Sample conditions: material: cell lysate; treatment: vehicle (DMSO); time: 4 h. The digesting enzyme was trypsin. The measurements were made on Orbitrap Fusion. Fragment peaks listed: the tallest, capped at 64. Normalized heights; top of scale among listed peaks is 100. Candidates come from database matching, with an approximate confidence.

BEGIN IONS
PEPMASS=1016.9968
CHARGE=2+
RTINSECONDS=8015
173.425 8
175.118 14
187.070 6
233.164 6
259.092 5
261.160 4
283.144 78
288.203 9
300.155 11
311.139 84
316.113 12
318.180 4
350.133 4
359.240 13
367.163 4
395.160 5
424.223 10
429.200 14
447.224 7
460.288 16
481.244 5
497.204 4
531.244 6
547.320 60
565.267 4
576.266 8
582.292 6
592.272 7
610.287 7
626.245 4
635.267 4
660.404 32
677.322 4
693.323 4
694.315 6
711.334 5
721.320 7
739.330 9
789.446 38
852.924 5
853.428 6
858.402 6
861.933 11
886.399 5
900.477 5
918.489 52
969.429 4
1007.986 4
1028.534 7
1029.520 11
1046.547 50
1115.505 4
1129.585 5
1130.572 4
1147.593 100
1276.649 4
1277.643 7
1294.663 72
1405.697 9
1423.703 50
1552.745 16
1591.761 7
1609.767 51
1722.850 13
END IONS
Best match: YFLGEEFTQEEISTALR
Estimated confidence: 0.99
PTMs: none; Precursor mass error: +0.1 ppm; Bond coverage: 15 of 16; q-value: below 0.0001; Measured neutral mass: 2031.979 Da
Fragment assignments: y1 = 175.118, y2 = 288.203, y3 = 359.240, y4 = 460.288, y5 = 547.320, y6 = 660.404, y7 = 789.446, y8 = 918.489, y9 = 1046.547, y10 = 1147.593, y11 = 1294.663, y12 = 1423.703, y13 = 1552.745, y14 = 1609.767, y15 = 1722.850, y15(2+) = 861.933, b2 = 311.139, b3 = 424.223, b4 = 481.244, b5 = 610.287, b6 = 739.330, b7 = 886.399, b9 = 1115.505, y8-18 = 900.477, y9-18 = 1028.534, y9-17 = 1029.520, y10-18 = 1129.585, y10-17 = 1130.572, y11-18 = 1276.649, y11-17 = 1277.643, y12-18 = 1405.697, y14-18 = 1591.761, y15-18(2+) = 852.924, b5-18 = 592.272, b6-18 = 721.320, b8-18 = 969.429, a2 = 283.144, a5 = 582.292, a6 = 711.334, a7 = 858.402, parent-18(2+) = 1007.986, int(GE) = 187.070, int(FL-28) = 233.164, int(EE) = 259.092, int(FL) = 261.160, int(LGE) = 300.155, int(GEE) = 316.113, int(FLG) = 318.180, int(LGEE) = 429.200, int(FLGE) = 447.224, y15-18(2+) iso1 = 853.428